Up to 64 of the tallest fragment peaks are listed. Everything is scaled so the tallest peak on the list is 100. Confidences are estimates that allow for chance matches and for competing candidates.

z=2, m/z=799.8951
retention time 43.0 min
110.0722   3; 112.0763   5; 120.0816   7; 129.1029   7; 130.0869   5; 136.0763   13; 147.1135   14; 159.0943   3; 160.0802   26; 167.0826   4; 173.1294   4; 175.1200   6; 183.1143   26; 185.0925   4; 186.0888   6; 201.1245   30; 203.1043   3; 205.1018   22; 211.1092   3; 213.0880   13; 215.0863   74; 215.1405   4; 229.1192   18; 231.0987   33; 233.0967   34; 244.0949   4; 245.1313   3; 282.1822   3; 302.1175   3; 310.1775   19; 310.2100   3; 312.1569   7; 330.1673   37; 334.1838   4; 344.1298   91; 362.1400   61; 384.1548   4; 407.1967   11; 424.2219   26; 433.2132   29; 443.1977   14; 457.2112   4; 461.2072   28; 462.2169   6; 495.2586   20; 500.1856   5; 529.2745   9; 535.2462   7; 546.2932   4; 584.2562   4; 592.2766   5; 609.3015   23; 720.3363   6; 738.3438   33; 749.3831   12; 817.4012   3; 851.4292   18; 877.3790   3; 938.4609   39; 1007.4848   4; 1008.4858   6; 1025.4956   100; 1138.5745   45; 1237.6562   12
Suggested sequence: MTEVISSLENANYK - very high
Modified residues: none | Elemental formula: C68H111N17O25S | Calculated mass: 1597.7658 Da | Precursor error: +6.2 ppm | Matched intensity: 87% | Backbone bonds with an ion: 12 of 13 | Taxon: Homo sapiens | Residues whose order the peaks leave open: M1-T2
Matched peaks: 129.1029: y1-H2O, 130.0869: y1-NH3, 136.0763: Y immonium, 147.1135: y1, 173.1294: internal IS-CO, 183.1143: internal IS-H2O, 186.0888: internal NA, 201.1245: internal IS, 203.1043: internal TE-CO, 205.1018: a2, 211.1092: internal EV-H2O, 213.0880: internal TE-H2O, 215.0863: b2-H2O, 229.1192: internal EV, 231.0987: internal TE, 233.0967: b2, 244.0949: internal EN, 310.1775: y2, 312.1569: internal TEV-H2O, 330.1673: internal TEV, 344.1298: b3-H2O, 362.1400: b3, 407.1967: y3-NH3, 424.2219: y3, 433.2132: a4, 443.1977: b4-H2O, 461.2072: b4, 495.2586: y4, 592.2766: y5-NH3, 609.3015: y5, 720.3363: y6-H2O, 738.3438: y6, 851.4292: y7, 938.4609: y8, 1007.4848: y9-H2O, 1025.4956: y9, 1138.5745: y10, 1237.6562: y11

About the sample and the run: Origin (species): Homo sapiens. Spectra were acquired by HCD fragmentation.